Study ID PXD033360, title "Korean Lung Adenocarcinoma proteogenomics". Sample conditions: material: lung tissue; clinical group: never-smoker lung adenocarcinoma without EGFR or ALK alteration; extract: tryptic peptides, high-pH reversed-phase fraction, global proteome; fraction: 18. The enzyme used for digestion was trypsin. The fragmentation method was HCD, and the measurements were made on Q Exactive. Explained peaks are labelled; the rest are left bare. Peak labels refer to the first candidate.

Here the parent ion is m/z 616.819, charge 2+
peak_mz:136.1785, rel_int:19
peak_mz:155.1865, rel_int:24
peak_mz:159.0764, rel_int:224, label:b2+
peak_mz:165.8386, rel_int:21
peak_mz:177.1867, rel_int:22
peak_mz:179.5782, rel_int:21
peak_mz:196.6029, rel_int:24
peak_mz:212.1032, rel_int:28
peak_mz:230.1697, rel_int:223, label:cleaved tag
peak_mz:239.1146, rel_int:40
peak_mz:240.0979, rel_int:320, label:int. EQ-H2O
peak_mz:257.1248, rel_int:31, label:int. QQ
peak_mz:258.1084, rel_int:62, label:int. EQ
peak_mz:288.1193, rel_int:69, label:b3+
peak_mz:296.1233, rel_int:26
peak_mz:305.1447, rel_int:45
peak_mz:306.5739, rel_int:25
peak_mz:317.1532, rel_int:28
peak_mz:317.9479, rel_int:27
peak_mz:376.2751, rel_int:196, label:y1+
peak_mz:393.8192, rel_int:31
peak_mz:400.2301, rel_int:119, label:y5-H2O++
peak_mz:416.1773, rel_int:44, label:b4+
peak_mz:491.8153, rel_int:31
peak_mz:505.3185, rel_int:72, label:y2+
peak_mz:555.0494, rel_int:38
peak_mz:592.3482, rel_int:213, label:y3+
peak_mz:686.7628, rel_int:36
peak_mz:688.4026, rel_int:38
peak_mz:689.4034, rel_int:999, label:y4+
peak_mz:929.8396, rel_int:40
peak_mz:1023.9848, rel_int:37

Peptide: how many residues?
Residue count: 9.

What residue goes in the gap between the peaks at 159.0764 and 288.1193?
For a gap of 129.0429, the match is glutamate (E), with residue mass 129.0426.

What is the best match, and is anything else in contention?
* SAEQQPSEK[+229.1629] | 99%

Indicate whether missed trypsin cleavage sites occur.
Zero.

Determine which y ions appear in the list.
y1, y2, y3 and y4.

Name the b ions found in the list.
b2, b3 and b4.

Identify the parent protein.
Calpastatin (CAST, P20810), residues 87 to 95.